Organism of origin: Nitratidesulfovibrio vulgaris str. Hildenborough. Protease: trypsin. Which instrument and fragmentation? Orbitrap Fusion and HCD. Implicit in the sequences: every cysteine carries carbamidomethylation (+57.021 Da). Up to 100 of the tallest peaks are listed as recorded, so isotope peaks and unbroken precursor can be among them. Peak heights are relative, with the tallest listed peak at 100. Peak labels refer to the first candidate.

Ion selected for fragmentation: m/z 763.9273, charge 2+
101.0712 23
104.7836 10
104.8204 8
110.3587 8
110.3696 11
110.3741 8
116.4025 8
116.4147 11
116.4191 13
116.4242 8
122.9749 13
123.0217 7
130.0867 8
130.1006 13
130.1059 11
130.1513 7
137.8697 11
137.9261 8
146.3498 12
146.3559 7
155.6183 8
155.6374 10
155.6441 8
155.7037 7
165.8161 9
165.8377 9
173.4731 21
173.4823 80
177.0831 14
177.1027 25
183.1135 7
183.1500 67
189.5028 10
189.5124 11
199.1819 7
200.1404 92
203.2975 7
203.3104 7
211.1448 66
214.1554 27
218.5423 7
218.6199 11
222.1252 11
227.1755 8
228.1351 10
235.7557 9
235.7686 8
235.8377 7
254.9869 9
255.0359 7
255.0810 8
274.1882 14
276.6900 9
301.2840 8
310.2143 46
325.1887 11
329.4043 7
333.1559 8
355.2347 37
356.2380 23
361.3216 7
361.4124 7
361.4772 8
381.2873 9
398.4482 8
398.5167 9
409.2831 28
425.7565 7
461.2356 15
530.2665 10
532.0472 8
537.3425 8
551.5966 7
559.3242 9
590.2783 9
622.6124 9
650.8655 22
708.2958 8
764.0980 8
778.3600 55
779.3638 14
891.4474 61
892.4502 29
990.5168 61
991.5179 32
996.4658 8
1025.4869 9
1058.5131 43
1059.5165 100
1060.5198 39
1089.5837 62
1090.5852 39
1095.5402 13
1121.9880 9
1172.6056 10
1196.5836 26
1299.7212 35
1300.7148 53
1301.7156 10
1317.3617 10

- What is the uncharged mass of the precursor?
  It is 1525.840 Da, since (m/z − 1.00728) × 2 gives that value.

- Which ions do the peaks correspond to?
  101.0712 immonium Q, 130.0867 y1-NH3, 200.1404 a2, 228.1351 b2, 310.2143 int(PIV), 325.1887 b3, 409.2831 int(PIVV), 461.2356 y4, 537.3425 b5, 590.2783 y5, 778.3600 y7, 779.3638 y7 M+1, 891.4474 y8, 892.4502 y8 M+1, 990.5168 y9, 991.5179 y9 M+1, 1089.5837 y10, 1090.5852 y10 M+1, 1299.7212 y12, 1300.7148 y12 M+1, 1301.7156 y12 M+2

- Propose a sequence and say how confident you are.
  1. NLPIVVLSTEGQEK, 99%